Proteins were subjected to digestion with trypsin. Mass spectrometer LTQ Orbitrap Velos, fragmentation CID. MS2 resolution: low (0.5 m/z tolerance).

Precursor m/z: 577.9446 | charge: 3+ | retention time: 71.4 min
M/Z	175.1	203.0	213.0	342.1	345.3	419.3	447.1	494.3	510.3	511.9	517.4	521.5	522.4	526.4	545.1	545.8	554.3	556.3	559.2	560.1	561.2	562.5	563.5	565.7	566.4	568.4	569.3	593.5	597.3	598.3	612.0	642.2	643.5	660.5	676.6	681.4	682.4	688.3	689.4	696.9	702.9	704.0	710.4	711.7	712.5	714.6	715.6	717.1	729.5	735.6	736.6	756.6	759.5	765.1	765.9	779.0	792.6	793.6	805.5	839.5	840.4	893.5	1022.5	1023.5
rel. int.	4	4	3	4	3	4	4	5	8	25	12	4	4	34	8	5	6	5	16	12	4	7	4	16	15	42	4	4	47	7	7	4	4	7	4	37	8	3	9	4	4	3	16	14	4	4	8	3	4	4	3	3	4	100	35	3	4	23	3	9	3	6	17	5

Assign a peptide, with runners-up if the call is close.
- RYVFDPDEISEAYK: 99%

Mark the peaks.
419.3 [b3], 510.3 [y4], 511.9 [b8 2+], 517.4 [y9-H2O 2+], 526.4 [y9 2+], 566.4 [b4], 568.4 [b9 2+], 597.3 [y5], 598.3 [y5 isotope], 612.0 [b10 2+], 681.4 [b5], 682.4 [b5 isotope], 710.4 [y6], 711.7 [b12 2+], 793.6 [b13 2+], 839.5 [y7], 840.4 [y7 isotope], 893.5 [b7], 1022.5 [b8], 1023.5 [b8 isotope]

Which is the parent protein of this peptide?
Precursor of the S-layer proteins (slpA, Q183M8), residues 295 to 308.

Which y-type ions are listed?
y4, y5, y6, y7 and y9.

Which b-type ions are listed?
b3, b4, b5, b7, b8, b9, b10, b12 and b13.

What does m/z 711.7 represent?
m/z 711.7, ion b12 2+, the first 12 residues (RYVFDPDEISEA), charge 2+.